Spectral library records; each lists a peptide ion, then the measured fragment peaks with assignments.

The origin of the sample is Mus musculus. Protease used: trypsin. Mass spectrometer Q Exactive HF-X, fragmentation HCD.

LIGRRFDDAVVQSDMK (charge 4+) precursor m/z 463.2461
	763.41	7%
	657.83	3%
	639.32	4%
	634.37	21%
	621.85	3% "b11++"
	591.24	5% "y5-NH3"
	572.32	14% "b10++"
	563.33	5%
	562.31	3%
	559.79	4%
	558.32	11%
	551.28	4%
	522.78	14% "b9++"
	519.29	3%
	514.26	4%
	487.26	19% "b8++"
	480.21	4% "y4"
	454.23	43%
	453.73	40%
	446.12	4%
	445.71	3%
	432.72	100%
	430.09	21%
	429.75	2% "b7++"
	424.70	5%
	424.21	8%
	416.26	2%
	384.68	6%
	361.03	7%
	360.03	21%
	359.03	8%
	342.02	3%
	293.11	6%
	278.15	5% "y2"
	268.14	3%
	265.12	11%
	175.12	5%
	147.11	5% "y1"
	136.08	16%
	129.10	7% "y1-H2O"
Confidence in the match: very strong, 99%

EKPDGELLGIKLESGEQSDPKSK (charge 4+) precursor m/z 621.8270
	1191.54	10% "y11"
	1144.55	9%
	1065.55	15% "y20++"
	1062.51	12% "y10"
	1008.03	10% "y19++"
	977.50	10%
	975.48	9% "y9"
	885.45	10%
	884.93	12%
	876.43	9%
	858.46	19% "y16++"
	801.92	24% "y15++"
	795.42	12%
	789.41	14% "y7"
	772.39	13% "y7-NH3"
	769.37	14% "b7"
	751.36	14% "b7-H2O"
	743.05	44% "y21+++"
	737.05	8%
	716.87	15% "y13++"
	661.35	35% "y6"
	644.32	11% "y6-NH3"
	638.28	9% "b6-H2O"
	625.32	16% "internal PDGELL"
	617.58	12% "precursor-H2O++++ isotope"
	617.33	12% "precursor-H2O++++"
	574.32	9% "y5"
	537.78	91%
	512.23	13% "internal PDGEL"
	508.29	18%
	459.29	100% "y4"
	441.28	9% "y4-H2O"
	399.15	20% "internal PDGE"
	395.21	11% "y7++"
	240.13	75% "b2-H2O"
	234.14	14% "y2"
	230.15	22% "y4++"
	226.15	21% "internal KP"
	222.12	15%
	213.09	10% "internal PD"
Confidence in the match: very strong, 99%

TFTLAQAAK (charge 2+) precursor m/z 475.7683
	702.41	13% "y7"
	613.78	12%
	570.85	15%
	495.20	44%
	494.71	36%
	488.28	10% "y5"
	481.21	32%
	480.70	30%
	386.24	13%
	336.70	12%
	329.18	10%
	322.70	10%
	315.20	41%
	311.17	14%
	249.16	12%
	249.12	10% "b2"
	221.13	58% "a2"
	218.15	13% "y2"
	217.31	10%
	216.13	11%
	215.14	12%
	200.14	11% "y2-H2O"
	183.11	10%
	182.13	10%
	175.12	20%
	169.10	15%
	157.13	14%
	147.11	36% "y1"
	141.10	12%
	136.08	21%
	130.09	30% "y1-NH3"
	129.10	100% "y1-H2O"
	120.08	29% "immonium F"
	110.07	15%
	102.06	22%
	86.10	62% "immonium L/I"
	84.08	66% "immonium K-NH3"
	84.04	18% "immonium Q-NH3"
	72.08	17%
	70.07	82%
Confidence in the match: very strong, 99%